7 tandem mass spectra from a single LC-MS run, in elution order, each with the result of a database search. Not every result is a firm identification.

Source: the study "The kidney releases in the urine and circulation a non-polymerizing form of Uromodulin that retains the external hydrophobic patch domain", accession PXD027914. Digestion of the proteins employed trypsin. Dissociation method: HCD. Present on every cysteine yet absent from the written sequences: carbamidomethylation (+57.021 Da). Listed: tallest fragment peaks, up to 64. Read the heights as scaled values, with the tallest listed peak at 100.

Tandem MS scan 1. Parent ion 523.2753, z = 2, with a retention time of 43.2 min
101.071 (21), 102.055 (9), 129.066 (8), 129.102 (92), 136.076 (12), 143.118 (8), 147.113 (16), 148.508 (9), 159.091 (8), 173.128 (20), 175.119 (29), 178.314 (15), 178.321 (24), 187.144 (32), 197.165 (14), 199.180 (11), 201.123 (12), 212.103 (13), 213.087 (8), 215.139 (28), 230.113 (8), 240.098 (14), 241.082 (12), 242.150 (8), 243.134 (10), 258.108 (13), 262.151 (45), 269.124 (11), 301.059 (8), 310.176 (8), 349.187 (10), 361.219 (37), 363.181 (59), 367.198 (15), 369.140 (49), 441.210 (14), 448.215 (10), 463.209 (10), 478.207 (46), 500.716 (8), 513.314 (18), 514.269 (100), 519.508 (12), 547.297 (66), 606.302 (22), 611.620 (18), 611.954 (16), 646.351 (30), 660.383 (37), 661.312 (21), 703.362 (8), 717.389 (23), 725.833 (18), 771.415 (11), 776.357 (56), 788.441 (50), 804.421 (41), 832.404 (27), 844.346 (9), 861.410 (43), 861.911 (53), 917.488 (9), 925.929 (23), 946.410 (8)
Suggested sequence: QEQLWVSR - 99%
Theoretical neutral mass: 1044.5352 Da
Precursor error: +0.8 ppm
Intensity explained: 34%
Order taken from the database: none
Ion assignments:
a1: 101.07
imm. E: 102.06
imm. W: 159.09
y1: 175.12
a2: 230.11
b2-H2O: 240.10
b2-NH3: 241.08
b2: 258.11
y2: 262.15
y3: 361.22
b3-NH3: 369.14
precursor-H2O++: 514.27
y4: 547.30
y5: 660.38
y6-NH3: 771.42
y6: 788.44
y7: 917.49

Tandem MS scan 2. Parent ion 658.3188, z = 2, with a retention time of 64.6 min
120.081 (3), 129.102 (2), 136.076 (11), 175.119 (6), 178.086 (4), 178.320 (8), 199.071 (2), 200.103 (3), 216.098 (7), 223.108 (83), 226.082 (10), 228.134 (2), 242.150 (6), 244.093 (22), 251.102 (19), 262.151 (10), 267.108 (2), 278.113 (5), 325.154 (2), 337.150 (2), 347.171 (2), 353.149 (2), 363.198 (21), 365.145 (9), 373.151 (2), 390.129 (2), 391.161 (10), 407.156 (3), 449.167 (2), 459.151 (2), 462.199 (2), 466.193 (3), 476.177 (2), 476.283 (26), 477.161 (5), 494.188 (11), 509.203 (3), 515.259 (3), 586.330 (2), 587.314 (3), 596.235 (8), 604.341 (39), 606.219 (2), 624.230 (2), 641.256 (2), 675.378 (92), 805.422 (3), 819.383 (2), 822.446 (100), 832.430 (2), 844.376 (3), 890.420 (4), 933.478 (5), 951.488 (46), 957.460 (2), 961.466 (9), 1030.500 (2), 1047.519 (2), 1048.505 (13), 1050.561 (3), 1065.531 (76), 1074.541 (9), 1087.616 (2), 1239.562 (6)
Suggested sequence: SYNEFAQLTSR - 99%
Theoretical neutral mass: 1314.6204 Da
Precursor error: +2.0 ppm
Intensity explained: 88%
Order taken from the database: S1-Y2
Ion assignments:
imm. F: 120.08
imm. Y: 136.08
y1: 175.12
internal-AQ: 200.10
internal-NE-CO: 216.10
a2: 223.11
internal-NE-H2O: 226.08
internal-QL: 242.15
internal-NE: 244.09
b2: 251.10
y2: 262.15
internal-YN: 278.11
a3: 337.15
internal-FAQ: 347.17
y3: 363.20
b3: 365.15
internal-NEF-H2O: 373.15
internal-NEF: 391.16
internal-YNE: 407.16
internal-NEFA: 462.20
a4: 466.19
b4-H2O: 476.18
y4: 476.28
b4-NH3: 477.16
b4: 494.19
y5-H2O: 586.33
y5-NH3: 587.31
y5: 604.34
b5-NH3: 624.23
b5: 641.26
y6: 675.38
y7-NH3: 805.42
y7: 822.45
y8-H2O: 933.48
y8: 951.49
y9-H2O: 1047.52
y9-NH3: 1048.51
y9: 1065.53

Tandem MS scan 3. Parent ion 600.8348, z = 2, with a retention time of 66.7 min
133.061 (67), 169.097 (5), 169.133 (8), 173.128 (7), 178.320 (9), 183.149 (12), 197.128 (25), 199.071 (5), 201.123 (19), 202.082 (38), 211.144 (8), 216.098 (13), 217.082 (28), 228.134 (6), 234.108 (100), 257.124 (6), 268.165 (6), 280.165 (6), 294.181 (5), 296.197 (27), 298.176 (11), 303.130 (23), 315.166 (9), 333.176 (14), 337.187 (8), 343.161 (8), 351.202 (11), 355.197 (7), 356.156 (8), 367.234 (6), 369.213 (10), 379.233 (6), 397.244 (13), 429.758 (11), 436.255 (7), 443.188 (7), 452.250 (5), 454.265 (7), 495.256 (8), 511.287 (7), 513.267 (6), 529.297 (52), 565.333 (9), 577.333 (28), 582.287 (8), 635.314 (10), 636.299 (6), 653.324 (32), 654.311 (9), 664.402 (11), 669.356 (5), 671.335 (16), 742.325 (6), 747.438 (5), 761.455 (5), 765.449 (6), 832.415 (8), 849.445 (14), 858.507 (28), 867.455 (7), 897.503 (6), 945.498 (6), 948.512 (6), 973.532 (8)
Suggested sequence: no peptide assigned

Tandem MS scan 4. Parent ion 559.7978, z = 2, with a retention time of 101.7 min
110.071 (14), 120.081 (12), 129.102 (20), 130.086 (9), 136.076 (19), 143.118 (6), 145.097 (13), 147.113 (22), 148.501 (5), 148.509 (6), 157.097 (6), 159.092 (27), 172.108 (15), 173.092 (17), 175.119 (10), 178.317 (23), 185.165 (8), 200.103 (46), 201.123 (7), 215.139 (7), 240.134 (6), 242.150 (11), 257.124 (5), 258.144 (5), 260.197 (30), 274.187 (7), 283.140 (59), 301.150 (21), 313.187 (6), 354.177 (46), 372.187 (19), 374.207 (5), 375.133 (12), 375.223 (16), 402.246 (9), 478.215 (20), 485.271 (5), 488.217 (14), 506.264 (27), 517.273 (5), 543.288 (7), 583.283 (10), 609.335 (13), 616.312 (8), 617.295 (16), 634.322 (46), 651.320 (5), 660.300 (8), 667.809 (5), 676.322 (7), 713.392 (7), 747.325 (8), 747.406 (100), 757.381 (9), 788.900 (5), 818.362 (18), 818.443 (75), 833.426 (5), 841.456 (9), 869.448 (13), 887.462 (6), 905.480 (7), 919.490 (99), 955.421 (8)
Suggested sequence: [+43.0058]-GVTALQMDIK - 90%
Theoretical neutral mass: 1117.5801 Da
Precursor error: +0.8 ppm
Intensity explained: 68%
Order taken from the database: G1-V2
Ion assignments:
y1-H2O: 129.10
y1-NH3: 130.09
internal-TA-CO: 145.10
y1: 147.11
a2: 172.11
internal-TA: 173.09
b2: 200.10
internal-VT: 201.12
internal-LQ: 242.15
y2: 260.20
b3-H2O: 283.14
b3: 301.15
internal-ALQ: 313.19
b4-H2O: 354.18
b4: 372.19
y6++: 374.21
internal-QMD: 375.13
y3: 375.22
b5: 485.27
internal-LQMD: 488.22
y4: 506.26
y5-H2O: 616.31
y5-NH3: 617.30
y5: 634.32
y6: 747.41
y7: 818.44
y8: 919.49

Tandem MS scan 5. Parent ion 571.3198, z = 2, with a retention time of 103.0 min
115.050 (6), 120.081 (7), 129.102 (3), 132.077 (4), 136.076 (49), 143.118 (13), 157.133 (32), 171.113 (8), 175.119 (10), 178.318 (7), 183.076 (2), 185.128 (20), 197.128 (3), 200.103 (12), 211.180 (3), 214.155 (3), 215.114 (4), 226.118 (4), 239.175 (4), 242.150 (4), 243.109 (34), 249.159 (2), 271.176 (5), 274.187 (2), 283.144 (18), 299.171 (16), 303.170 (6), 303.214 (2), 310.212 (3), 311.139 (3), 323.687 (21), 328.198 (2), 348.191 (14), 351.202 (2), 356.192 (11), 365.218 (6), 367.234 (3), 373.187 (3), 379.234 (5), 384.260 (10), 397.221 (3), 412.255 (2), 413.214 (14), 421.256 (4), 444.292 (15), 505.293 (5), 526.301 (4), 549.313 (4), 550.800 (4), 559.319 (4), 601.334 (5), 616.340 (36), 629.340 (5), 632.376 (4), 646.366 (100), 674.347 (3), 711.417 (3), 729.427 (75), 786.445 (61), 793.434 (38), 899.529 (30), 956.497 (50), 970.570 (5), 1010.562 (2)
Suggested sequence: [+43.0058]-AQLGIGDGLVR - 90%
Theoretical neutral mass: 1140.6251 Da
Precursor error: -0.1 ppm
Intensity explained: 41%
Order taken from the database: G8-L9
Ion assignments:
b1: 115.05
y1: 175.12
a2: 215.11
b2: 243.11
y2: 274.19
internal-QLG: 299.17
a3: 328.20
b3: 356.19
y7++: 365.22
internal-QLGI: 412.26
b4: 413.21
y4: 444.29
y10-H2O++: 505.29
b5: 526.30
y5: 559.32
y6: 616.34
y7-H2O: 711.42
y7: 729.43
y8: 786.45
y9: 899.53
y10-NH3: 1010.56

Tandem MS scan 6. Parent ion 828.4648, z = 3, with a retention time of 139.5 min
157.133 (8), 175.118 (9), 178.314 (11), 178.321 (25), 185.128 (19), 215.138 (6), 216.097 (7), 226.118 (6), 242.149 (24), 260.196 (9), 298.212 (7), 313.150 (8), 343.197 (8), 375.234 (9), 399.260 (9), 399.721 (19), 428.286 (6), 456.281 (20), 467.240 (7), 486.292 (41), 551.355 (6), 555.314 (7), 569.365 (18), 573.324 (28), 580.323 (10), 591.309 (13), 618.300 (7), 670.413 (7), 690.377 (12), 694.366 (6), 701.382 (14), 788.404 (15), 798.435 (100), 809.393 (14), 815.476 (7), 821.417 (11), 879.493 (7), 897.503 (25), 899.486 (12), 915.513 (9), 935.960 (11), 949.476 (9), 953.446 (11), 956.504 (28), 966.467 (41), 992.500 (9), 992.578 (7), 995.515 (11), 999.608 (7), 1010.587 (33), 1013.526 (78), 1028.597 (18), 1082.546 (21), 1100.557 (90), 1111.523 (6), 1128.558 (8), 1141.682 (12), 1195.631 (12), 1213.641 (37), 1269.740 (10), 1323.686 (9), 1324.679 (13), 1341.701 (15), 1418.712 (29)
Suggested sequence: LALTGITGTSIIQLSGGTPQSPELK isolated at M+1 - 99%
Theoretical neutral mass: 2481.3690 Da
Intensity explained: 73%
Order taken from the database: L1-A2, G8-S10, P22-E23, L24-K25
Ion assignments:
a2: 157.13
b2: 185.13
internal-LT: 215.14
internal-QS: 216.10
internal-PQ: 226.12
internal-IQ: 242.15
y2: 260.20
b3: 298.21
internal-PQS: 313.15
internal-ALTG: 343.20
b4: 399.26
y7++: 399.72
a5: 428.29
b5: 456.28
y4: 486.29
b6-H2O: 551.36
y5-H2O: 555.31
b6: 569.37
y5: 573.32
b7: 670.41
y6: 701.38
y7: 798.44
b10-H2O: 897.50
y8: 899.49
b10: 915.51
y9: 956.50
y10-H2O: 995.52
b11-H2O: 1010.59
y10: 1013.53
b11: 1028.60
y11-H2O: 1082.55
y11: 1100.56
b12: 1141.68
y12-H2O: 1195.63
y12: 1213.64
b13: 1269.74
y13-H2O: 1323.69
y13-NH3: 1324.68
y13: 1341.70

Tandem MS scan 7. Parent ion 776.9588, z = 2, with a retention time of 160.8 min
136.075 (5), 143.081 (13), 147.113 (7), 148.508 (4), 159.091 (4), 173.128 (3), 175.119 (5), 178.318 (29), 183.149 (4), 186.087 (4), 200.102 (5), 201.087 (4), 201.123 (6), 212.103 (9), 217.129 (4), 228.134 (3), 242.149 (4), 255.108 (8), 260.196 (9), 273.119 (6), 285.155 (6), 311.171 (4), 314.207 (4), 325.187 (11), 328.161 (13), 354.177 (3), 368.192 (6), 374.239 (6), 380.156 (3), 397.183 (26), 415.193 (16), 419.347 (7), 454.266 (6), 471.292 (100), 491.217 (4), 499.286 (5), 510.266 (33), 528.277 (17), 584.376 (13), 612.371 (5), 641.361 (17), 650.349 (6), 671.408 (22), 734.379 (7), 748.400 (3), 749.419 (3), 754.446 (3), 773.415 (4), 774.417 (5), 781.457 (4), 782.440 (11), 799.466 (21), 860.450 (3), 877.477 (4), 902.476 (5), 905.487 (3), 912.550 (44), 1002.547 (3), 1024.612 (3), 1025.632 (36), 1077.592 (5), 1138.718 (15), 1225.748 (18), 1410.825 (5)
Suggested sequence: [+43.0058]-VGQSLLLQSLPNLK - 90%
Theoretical neutral mass: 1551.8984 Da
Precursor error: +3.0 ppm
Intensity explained: 77%
Order taken from the database: none
Ion assignments:
b1: 143.08
y1: 147.11
internal-SL-CO: 173.13
internal-GQ: 186.09
b2: 200.10
internal-SL: 201.12
internal-PN: 212.10
internal-NL: 228.13
internal-LQ: 242.15
internal-GQS-H2O: 255.11
y2: 260.20
internal-GQS: 273.12
internal-SLL: 314.21
internal-LPN: 325.19
b3: 328.16
y3: 374.24
b4-H2O: 397.18
b4: 415.19
y4-NH3: 454.27
y4: 471.29
b5-H2O: 510.27
b5: 528.28
y5: 584.38
b6: 641.36
y6: 671.41
b7: 754.45
y7-H2O: 781.46
y7-NH3: 782.44
y7: 799.47
y8: 912.55
y9: 1025.63
y10: 1138.72
y11: 1225.75
y13: 1410.83